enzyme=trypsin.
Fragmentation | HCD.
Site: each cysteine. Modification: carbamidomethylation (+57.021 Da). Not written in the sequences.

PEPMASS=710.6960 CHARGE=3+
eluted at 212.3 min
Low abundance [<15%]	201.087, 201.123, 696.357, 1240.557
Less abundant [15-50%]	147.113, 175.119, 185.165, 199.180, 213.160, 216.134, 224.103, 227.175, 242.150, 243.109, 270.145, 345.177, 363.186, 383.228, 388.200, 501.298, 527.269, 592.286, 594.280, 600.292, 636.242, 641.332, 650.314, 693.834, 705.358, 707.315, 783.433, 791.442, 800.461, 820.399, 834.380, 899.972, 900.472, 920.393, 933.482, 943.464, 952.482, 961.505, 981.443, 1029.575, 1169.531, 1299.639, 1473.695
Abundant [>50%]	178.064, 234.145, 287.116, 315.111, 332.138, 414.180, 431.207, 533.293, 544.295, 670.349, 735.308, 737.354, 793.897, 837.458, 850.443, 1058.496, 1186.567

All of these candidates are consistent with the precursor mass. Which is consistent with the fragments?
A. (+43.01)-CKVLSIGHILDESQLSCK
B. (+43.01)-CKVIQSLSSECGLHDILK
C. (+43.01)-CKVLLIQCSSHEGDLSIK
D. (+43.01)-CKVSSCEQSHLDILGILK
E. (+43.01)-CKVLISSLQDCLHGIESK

E, i.e. (+43.01)-CKVLISSLQDCLHGIESK.

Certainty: firm
Fragment ions: 147.113 (y1) | 234.145 (y2) | 363.186 (y3) | 533.293 (y5) | 670.349 (y6) | 783.433 (y7) | 943.464 (y8) | 1058.496 (y9) | 1186.567 (y10) | 1299.639 (y11) | 650.314 (y11++) | 693.834 (y12++) | 1473.695 (y13) | 737.354 (y13++) | 793.897 (y14++) | 850.443 (y15++) | 899.972 (y16++) | 332.138 (b2) | 431.207 (b3) | 544.295 (b4) | 216.134 (y2-H2O) | 345.177 (y3-H2O) | 1169.531 (y10-NH3) | 315.111 (b2-NH3) | 414.180 (b3-NH3) | 527.269 (b4-NH3) | 185.165 (int(VL-CO)) | 199.180 (int(LI-CO)) | 201.123 (int(IS)) | 213.160 (int(VL)) | 227.175 (int(LI)) | 242.150 (int(LQ)) | 900.472 (y16++ isotope)